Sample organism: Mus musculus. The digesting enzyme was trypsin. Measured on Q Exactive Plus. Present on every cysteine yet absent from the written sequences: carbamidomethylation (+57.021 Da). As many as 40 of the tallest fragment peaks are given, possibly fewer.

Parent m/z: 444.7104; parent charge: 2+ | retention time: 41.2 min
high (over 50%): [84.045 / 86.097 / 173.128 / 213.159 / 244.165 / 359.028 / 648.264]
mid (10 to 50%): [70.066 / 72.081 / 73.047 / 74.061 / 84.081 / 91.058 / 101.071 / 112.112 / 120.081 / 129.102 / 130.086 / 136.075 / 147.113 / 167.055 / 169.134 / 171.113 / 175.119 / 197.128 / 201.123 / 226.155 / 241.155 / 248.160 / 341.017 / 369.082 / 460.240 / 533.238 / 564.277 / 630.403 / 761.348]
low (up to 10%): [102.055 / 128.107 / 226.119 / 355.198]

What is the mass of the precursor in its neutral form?
(m/z − 1.00728) × 2 = 887.406 Da.

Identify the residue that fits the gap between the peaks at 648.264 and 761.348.
The gap amounts to 113.084; the matching residue is leucine or isoleucine (L/I) at residue mass 113.084.

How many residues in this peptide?
Residues: 7.

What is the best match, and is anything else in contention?
(+26)-TLDCEPK - probable, 85%; alternatively another sequence or form - outside chance, 15%

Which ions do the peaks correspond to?
147.113 = y1 +K; 244.165 = y2 +P; 533.238 = y4 +CE; 648.264 = y5 +D; 761.348 = y6 +L; 241.155 = b2 +(+26)-TL; 129.102 = y1-18; 130.086 = y1-17; 226.155 = y2-18; 355.198 = y3-18; 213.159 = a2; 70.066 = P immonium; 74.061 = T immonium; 84.045 = E-18 immonium; 84.081 = K-17 immonium; 86.097 = L/I immonium; 102.055 = E immonium

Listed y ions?
y1, y2, y4, y5 and y6.

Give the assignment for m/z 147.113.
It is y1 at m/z 147.113: the last residue (K), charge 1+.

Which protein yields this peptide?
Glutamine synthetase (Glul, P15105), residues 46 to 52; number of other genes with the same peptide: 2.

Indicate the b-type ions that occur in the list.
b2.